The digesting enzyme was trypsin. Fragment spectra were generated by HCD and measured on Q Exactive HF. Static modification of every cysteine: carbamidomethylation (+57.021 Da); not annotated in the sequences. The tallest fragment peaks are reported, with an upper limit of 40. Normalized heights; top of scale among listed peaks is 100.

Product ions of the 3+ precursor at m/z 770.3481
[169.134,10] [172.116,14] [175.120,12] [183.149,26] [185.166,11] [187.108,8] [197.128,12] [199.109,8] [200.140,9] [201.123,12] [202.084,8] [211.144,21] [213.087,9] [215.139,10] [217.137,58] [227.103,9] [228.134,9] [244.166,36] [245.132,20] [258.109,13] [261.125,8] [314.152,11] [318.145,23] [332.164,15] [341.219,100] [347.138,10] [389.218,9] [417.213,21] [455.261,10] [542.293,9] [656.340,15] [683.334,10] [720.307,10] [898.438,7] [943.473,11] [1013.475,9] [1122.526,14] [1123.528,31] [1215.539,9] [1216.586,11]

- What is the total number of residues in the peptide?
  Number of residues: 20.

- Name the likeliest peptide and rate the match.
  MISMQEFLNDSDNQNSNPPK
Conf.: 99%

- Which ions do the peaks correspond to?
  - 201.123: internal IS
- 202.084: internal NS
- 217.137: a2
- 228.134: y4++
- 244.166: y2
- 245.132: b2
- 258.109: internal QE
- 314.152: b3-H2O
- 332.164: b3
- 341.219: y3
- 347.138: internal SMQ
- 455.261: y4
- 542.293: y5
- 656.340: y6
- 720.307: b6
- 898.438: y8

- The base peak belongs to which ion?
  The ion at m/z 341.219 is y3, corresponding to the last 3 residues (PPK), charge 1+.